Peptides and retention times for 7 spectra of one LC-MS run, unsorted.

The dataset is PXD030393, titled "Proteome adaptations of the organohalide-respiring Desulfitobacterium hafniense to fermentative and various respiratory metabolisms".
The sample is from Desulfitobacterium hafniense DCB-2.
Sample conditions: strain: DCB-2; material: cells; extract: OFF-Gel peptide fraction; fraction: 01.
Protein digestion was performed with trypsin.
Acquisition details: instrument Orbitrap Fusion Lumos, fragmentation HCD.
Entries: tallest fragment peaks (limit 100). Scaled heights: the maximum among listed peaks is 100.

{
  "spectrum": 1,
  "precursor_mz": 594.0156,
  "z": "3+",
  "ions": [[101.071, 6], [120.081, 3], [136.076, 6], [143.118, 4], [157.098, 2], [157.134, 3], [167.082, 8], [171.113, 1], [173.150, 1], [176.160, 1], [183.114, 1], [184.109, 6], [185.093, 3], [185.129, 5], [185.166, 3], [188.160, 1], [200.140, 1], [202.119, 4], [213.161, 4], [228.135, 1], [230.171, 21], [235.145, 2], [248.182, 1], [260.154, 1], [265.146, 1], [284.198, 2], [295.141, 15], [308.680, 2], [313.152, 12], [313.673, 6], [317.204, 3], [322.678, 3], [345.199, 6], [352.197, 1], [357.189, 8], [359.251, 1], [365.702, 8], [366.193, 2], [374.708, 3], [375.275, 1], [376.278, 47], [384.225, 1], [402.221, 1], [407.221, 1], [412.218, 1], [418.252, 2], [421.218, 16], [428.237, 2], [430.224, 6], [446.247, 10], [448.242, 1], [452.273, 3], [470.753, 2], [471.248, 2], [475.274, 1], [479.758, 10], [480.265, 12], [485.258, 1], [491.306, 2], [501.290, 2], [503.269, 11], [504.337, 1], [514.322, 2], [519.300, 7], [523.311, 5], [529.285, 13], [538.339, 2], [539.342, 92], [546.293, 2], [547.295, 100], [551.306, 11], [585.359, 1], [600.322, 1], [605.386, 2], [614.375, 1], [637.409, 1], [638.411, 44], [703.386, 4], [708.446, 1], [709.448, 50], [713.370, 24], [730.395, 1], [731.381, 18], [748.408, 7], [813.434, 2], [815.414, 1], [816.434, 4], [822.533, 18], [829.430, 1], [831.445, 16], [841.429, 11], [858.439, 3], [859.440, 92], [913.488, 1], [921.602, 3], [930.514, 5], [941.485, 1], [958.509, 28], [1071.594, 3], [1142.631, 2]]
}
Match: [+229.1629]-DTTPSQVLAVYK[+229.1629] (very high, 99%)
Peak annotations: 376.28 is y1; 539.34 is y2; 638.41 is y3; 709.45 is y4; 822.53 is y5; 921.60 is y6; 345.20 is b1; 446.25 is b2; 547.30 is b3; 731.38 is b5; 859.44 is b6; 958.51 is b7; 1071.59 is b8; 1142.63 is b9; 359.25 is y1-17; 428.24 is b2-18; 529.29 is b3-18; 713.37 is b5-18; 841.43 is b6-18; 941.49 is b7-17; 317.20 is a1; 418.25 is a2; 519.30 is a3; 703.39 is a5; 831.45 is a6; 930.51 is a7; 143.12 is int(AV-28); 157.10 is int(PS-28); 157.13 is int(LA-28); 167.08 is int(PS-18); 171.11 is int(AV); 185.09 is int(PS); 185.13 is int(LA); 185.17 is int(VL-28); 200.14 is int(QV-28); 213.16 is int(VL); 228.14 is int(QV); 284.20 is int(VLA); 295.14 is int(PSQ-18); 313.15 is int(PSQ); 412.22 is int(PSQV); 101.07 is immonium Q; 136.08 is immonium Y; 230.17 is intact tag
Probable second peptide in the scan: [+229.1629]-DGVISDFNVTQK[+229.1629], 3+, precursor 594.34. Ions: 402.22 is b2; 501.29 is b3; 504.34 is y2; 605.39 is y3; 614.38 is b4; 816.43 is b6
Elution time: 89.6 minutes

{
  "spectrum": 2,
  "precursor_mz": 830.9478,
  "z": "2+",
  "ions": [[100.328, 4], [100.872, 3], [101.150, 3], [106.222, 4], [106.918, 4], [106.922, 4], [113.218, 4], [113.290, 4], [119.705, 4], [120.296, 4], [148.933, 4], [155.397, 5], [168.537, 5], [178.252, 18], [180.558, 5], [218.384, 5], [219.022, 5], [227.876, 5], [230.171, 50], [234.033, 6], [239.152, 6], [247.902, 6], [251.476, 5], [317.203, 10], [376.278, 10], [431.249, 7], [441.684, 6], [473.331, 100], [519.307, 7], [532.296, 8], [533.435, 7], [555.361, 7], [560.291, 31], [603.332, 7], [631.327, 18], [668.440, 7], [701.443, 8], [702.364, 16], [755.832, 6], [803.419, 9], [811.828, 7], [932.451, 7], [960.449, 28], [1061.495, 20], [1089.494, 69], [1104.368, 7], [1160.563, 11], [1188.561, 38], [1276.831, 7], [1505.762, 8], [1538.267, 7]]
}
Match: [+229.1629]-SNEAAEEEVPK[+229.1629] (very high, 99%)
Peak annotations: 376.28 is y1; 473.33 is y2; 701.44 is y4; 317.20 is b1; 431.25 is b2; 560.29 is b3; 631.33 is b4; 702.36 is b5; 960.45 is b7; 1089.49 is b8; 1188.56 is b9; 532.30 is a3; 603.33 is a4; 932.45 is a7; 1061.50 is a8; 1160.56 is a9; 230.17 is intact tag
Elution time: 62.1 minutes

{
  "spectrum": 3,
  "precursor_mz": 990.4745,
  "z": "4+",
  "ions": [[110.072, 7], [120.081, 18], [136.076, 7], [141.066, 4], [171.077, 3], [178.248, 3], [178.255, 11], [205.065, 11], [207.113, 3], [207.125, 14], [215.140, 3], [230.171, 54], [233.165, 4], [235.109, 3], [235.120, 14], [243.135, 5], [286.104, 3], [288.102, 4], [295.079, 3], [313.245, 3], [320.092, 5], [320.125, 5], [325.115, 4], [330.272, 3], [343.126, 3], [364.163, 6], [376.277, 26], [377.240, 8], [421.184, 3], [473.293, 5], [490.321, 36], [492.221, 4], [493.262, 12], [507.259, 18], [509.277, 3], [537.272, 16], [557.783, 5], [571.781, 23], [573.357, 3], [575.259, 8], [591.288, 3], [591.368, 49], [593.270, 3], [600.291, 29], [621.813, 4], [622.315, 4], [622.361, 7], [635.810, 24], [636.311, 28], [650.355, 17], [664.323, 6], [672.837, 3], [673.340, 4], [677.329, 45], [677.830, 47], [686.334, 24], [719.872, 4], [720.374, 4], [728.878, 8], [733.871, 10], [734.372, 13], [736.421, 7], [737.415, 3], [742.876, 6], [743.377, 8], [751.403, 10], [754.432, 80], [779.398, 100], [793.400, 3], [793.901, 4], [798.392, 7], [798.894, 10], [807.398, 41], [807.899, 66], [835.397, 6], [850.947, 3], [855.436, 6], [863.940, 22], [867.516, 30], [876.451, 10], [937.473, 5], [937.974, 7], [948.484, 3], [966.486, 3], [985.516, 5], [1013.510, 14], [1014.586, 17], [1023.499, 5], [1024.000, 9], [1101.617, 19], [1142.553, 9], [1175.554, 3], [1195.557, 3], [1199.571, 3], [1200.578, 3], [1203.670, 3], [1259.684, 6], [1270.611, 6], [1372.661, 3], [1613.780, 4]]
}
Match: [+229.1629]-FC[+57.0215]LEPHEGATIELFGDSTDGM[+15.9949]M[+15.9949]GTSFIYTNK[+229.1629] (very high, 99%)
Peak annotations: 376.28 is y1; 490.32 is y2; 591.37 is y3; 754.43 is y4; 867.52 is y5; 1014.59 is y6; 1101.62 is y7; 1259.68 is y9; 377.24 is b1; 537.27 is b2; 650.36 is b3; 779.40 is b4; 876.45 is b5; 1013.51 is b6; 507.26 is b6^2; 1142.55 is b7; 571.78 is b7^2; 1199.57 is b8; 600.29 is b8^2; 1270.61 is b9; 635.81 is b9^2; 686.33 is b10^2; 742.88 is b11^2; 1613.78 is b12; 807.40 is b12^2; 863.94 is b13^2; 937.47 is b14^2; 1023.50 is b16^2; 473.29 is y2-17; 573.36 is y3-18; 736.42 is y4-18; 591.29 is b8-18^2; 677.33 is b10-18^2; 733.87 is b11-18^2; 798.39 is b12-18^2; 509.28 is a2; 622.36 is a3; 751.40 is a4; 985.52 is a6; 205.07 is int(GM[+15.9949]); 207.11 is int(SF-28); 207.13 is int(PH-28); 215.14 is int(TI); 235.11 is int(SF); 235.12 is int(PH); 243.14 is int(LE); 295.08 is int(M[+15.9949]M[+15.9949]); 320.09 is int(DGM[+15.9949]); 320.13 is int(FGD); 364.16 is int(EPH); 421.18 is int(PHEG); 492.22 is int(PHEGA); 593.27 is int(PHEGAT); 110.07 is immonium H; 120.08 is immonium F; 136.08 is immonium Y; 230.17 is intact tag; 636.31 is b9^2+i; 677.83 is b10-18^2+i; 734.37 is b11-18^2+i; 743.38 is b11^2+i; 798.89 is b12-18^2+i; 807.90 is b12^2+i; 937.97 is b14^2+i; 1024.00 is b16^2+i; 1200.58 is b8+i
Elution time: 110.8 minutes

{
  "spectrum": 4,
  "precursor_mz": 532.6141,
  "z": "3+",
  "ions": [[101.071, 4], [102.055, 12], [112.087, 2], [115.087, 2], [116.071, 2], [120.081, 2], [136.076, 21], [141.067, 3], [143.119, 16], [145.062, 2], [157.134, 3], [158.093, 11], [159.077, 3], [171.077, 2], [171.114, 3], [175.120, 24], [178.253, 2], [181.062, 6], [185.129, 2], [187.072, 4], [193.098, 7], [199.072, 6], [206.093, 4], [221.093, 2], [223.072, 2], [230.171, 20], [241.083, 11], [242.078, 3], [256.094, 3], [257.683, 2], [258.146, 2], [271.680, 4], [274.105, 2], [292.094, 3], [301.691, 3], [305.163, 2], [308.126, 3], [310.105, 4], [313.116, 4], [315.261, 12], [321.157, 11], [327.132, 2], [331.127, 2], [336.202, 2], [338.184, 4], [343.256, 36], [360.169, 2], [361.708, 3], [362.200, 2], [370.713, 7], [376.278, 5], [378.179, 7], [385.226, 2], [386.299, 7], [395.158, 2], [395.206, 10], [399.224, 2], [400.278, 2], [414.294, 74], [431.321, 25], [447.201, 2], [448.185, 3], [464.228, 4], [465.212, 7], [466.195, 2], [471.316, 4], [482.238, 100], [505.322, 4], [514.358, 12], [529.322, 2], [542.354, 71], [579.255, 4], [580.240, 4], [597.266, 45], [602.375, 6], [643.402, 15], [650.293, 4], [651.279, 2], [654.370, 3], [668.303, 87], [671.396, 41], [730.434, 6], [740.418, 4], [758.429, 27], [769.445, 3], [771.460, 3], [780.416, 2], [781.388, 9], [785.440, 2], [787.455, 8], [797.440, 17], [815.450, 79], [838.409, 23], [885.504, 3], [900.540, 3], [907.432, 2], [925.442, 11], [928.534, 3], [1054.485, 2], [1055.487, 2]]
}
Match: [+229.1629]-LAQESGIADSGYR (very high, 99%)
Peak annotations: 175.12 is y1; 338.18 is y2; 395.21 is y3; 482.24 is y4; 597.27 is y5; 668.30 is y6; 781.39 is y7; 838.41 is y8; 925.44 is y9; 1054.49 is y10; 343.26 is b1; 414.29 is b2; 542.35 is b3; 671.40 is b4; 758.43 is b5; 815.45 is b6; 928.53 is b7; 158.09 is y1-17; 321.16 is y2-17; 378.18 is y3-17; 464.23 is y4-18; 465.21 is y4-17; 579.26 is y5-18; 580.24 is y5-17; 650.29 is y6-18; 651.28 is y6-17; 907.43 is y9-18; 654.37 is b4-17; 740.42 is b5-18; 797.44 is b6-18; 315.26 is a1; 386.30 is a2; 514.36 is a3; 643.40 is a4; 730.43 is a5; 787.46 is a6; 900.54 is a7; 143.12 is int(GI-28); 145.06 is int(SG); 157.13 is int(IA-28); 159.08 is int(AD-28); 171.11 is int(GI); 185.13 is int(IA); 187.07 is int(AD); 193.10 is int(GY-28); 221.09 is int(GY); 256.09 is int(ESG-18); 258.15 is int(SGI); 274.11 is int(ESG); 308.13 is int(SGY); 331.13 is int(ADSG); 101.07 is immonium Q; 102.06 is immonium E; 112.09 is immonium R-17; 136.08 is immonium Y; 230.17 is intact tag; 1055.49 is y10+i
Elution time: 70.0 minutes

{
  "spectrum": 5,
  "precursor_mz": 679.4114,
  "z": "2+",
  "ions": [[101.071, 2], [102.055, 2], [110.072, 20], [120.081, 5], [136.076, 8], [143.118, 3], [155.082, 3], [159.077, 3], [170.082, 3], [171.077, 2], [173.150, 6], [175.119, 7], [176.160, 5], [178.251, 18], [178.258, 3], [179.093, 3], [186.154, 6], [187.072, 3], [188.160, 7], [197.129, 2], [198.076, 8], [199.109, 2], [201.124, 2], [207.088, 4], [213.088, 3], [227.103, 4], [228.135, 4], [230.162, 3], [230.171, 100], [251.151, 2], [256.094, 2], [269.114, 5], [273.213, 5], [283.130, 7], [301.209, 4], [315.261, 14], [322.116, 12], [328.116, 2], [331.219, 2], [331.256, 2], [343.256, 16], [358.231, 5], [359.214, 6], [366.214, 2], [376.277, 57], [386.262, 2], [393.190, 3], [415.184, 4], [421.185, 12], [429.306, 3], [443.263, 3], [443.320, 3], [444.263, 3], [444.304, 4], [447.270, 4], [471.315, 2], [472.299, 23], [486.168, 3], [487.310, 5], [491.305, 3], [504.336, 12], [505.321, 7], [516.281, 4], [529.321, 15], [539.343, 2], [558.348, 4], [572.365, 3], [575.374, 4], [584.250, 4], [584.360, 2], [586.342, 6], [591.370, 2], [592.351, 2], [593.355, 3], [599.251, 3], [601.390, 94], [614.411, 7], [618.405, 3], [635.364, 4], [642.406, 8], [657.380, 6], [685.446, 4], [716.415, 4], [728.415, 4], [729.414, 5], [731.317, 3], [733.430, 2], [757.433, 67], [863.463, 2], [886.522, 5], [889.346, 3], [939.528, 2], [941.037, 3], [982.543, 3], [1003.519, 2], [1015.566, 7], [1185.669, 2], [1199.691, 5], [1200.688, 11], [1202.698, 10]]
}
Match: [+229.1629]-IEGIDPQK[+229.1629] (very high, 99%)
Peak annotations: 376.28 is y1; 504.34 is y2; 601.39 is y3; 716.42 is y4; 886.52 is y6; 1015.57 is y7; 343.26 is b1; 472.30 is b2; 529.32 is b3; 642.41 is b4; 757.43 is b5; 982.54 is b7; 487.31 is y2-17; 584.36 is y3-17; 315.26 is a1; 444.30 is a2; 614.41 is a4; 159.08 is int(EG-28); 187.07 is int(EG); 213.09 is int(DP); 415.18 is int(EGID); 101.07 is immonium Q; 102.06 is immonium E; 230.17 is intact tag
Elution time: 77.1 minutes

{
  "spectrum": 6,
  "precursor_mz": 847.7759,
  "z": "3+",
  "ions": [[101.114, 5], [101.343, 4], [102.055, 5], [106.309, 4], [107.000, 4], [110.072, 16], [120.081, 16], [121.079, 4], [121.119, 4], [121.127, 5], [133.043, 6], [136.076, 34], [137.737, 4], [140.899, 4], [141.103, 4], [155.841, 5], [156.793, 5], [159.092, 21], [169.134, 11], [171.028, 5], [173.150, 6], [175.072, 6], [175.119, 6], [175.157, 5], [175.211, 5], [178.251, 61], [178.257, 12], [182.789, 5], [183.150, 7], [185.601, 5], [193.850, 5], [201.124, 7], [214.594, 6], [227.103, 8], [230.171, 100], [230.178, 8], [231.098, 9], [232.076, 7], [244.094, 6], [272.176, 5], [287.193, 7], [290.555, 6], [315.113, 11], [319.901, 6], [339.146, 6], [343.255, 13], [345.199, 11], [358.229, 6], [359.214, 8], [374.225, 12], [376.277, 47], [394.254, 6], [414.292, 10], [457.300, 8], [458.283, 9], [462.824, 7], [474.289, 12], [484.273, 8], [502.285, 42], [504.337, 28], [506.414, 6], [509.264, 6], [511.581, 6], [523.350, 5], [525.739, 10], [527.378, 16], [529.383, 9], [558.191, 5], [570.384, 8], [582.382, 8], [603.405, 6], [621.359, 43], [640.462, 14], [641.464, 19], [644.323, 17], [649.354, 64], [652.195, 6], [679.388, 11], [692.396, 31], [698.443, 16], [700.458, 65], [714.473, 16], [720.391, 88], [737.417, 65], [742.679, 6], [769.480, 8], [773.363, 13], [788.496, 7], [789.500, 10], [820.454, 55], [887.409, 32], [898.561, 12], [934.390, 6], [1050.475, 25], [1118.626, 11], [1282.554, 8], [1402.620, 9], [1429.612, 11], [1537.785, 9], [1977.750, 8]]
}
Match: [+229.1629]-GNQDENYYSEIWIPVQK[+229.1629] (very high, 99%)
Peak annotations: 376.28 is y1; 504.34 is y2; 603.41 is y3; 700.46 is y4; 287.19 is b1; 644.32 is b4; 773.36 is b5; 887.41 is b6; 1050.48 is b7; 1429.61 is b10; 737.42 is y10-18^2; 1282.55 is b9-18; 102.06 is immonium E; 136.08 is immonium Y; 159.09 is immonium W; 230.17 is intact tag
Elution time: 105.2 minutes

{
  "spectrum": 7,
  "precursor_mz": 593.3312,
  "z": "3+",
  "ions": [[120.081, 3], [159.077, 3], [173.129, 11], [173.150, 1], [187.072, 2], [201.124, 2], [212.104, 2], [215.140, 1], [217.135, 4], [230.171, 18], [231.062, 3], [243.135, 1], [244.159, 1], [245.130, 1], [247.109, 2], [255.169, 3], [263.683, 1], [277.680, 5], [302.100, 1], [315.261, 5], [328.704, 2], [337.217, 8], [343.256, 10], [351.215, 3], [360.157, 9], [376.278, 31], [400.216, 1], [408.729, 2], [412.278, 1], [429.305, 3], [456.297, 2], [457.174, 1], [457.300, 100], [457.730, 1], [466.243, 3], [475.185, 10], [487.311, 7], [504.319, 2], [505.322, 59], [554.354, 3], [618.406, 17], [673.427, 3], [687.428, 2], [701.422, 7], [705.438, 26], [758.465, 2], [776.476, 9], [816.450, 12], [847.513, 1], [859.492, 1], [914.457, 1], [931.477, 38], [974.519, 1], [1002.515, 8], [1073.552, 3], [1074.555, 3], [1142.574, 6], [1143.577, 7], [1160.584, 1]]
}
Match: [+229.1629]-INPFDDAASLEK[+229.1629] (very high, 99%)
Peak annotations: 376.28 is y1; 505.32 is y2; 618.41 is y3; 705.44 is y4; 776.48 is y5; 847.51 is y6; 343.26 is b1; 457.30 is b2; 554.35 is b3; 701.42 is b4; 816.45 is b5; 931.48 is b6; 1002.52 is b7; 1073.55 is b8; 1160.58 is b9; 487.31 is y2-18; 244.16 is y2-18^2; 687.43 is y4-18; 758.47 is y5-18; 914.46 is b6-17; 1142.57 is b9-18; 315.26 is a1; 429.31 is a2; 673.43 is a4; 974.52 is a7; 159.08 is int(AS); 173.13 is int(SL-28); 187.07 is int(DA); 201.12 is int(SL); 212.10 is int(NP); 215.14 is int(LE-28); 217.14 is int(PF-28); 231.06 is int(DD); 243.14 is int(LE); 245.13 is int(PF); 302.10 is int(DDA); 360.16 is int(PFD); 475.19 is int(PFDD); 120.08 is immonium F; 230.17 is intact tag; 1074.56 is b8+i; 1143.58 is b9-18+i
Elution time: 98.5 minutes